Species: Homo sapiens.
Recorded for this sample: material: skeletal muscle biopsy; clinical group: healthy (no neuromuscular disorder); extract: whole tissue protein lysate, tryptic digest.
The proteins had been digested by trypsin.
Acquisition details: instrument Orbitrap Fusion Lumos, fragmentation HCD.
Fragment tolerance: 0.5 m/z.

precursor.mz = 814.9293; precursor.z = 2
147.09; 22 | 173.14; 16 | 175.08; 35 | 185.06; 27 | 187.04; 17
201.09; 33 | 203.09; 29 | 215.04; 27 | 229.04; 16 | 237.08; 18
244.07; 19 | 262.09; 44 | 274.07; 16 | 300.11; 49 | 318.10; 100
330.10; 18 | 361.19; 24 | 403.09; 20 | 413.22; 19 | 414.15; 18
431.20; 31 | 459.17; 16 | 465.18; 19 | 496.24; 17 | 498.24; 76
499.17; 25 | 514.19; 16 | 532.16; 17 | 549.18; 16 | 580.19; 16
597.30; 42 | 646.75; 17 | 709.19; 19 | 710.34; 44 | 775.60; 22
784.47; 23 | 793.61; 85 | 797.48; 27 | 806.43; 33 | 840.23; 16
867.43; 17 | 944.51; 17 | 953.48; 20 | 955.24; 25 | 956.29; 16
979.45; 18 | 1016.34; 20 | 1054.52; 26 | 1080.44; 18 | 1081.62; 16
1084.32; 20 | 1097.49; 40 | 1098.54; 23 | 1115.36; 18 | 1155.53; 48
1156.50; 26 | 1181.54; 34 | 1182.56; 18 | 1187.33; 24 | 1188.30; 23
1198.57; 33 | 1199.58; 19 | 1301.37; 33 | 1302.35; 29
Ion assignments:
147.09: y1
262.09: y2
361.19: y3
498.24: y4
597.30: y5
710.34: y6
867.43: y7
1097.49: y9
549.18: y9^2
1198.57: y10
203.09: b2
318.10: b3
431.20: b4
532.16: b5
244.07: y2-H2O
979.45: y8-NH3
1181.54: y10-NH3
185.06: b2-H2O
300.11: b3-H2O
413.22: b4-H2O
514.19: b5-H2O
175.08: a2
403.09: a4
499.17: y4 13C
1098.54: y9 13C
1182.56: y10-NH3 13C
1199.58: y10 13C
Call: TTDLTTER[Deamidated]LVHVDK
Conf.: 0.90
Elemental formula: C69H117N19O26; Error: +1.4 ppm; Explained intensity: 50%; Bonds covered: 11 of 13; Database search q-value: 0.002; Source protein: Titin (TTN, Q8WZ42); Position in protein: 794-807; Organism: Homo sapiens